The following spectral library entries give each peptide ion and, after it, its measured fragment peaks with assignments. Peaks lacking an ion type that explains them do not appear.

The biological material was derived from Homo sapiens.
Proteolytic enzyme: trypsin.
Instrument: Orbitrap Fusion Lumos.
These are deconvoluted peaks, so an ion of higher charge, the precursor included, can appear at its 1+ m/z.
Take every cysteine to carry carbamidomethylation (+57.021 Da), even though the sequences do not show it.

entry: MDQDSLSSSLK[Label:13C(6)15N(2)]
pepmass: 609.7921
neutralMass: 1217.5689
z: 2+
mz: [1087.54,844.45,972.51,729.42,529.31,954.50,955.48,247.07,642.39,1070.51,442.28,244.09,219.08,375.13,155.13,490.16,268.21,359.12,137.12,355.24,535.76,826.44,1069.53]
y: [100.0,92.9,69.3,50.8,43.4,34.9,33.9,25.6,20.4,17.1,14.2,13.7,10.7,10.3,9.5,8.9,6.1,5.6,5.3,4.8,4.4,3.7,3.2]
ion: ["y_10","y_8","y_9","y_7","y_5","y_9-H2O","y_9-NH3","b_2","y_6","y_10-NH3","y_4","internal DQ","a_2","b_3","y_1","b_4","y_2","internal DQD","y_1-H2O","y_3","y_10-NH3²⁺","y_8-H2O","y_10-H2O"]
Confidence in the match: almost certain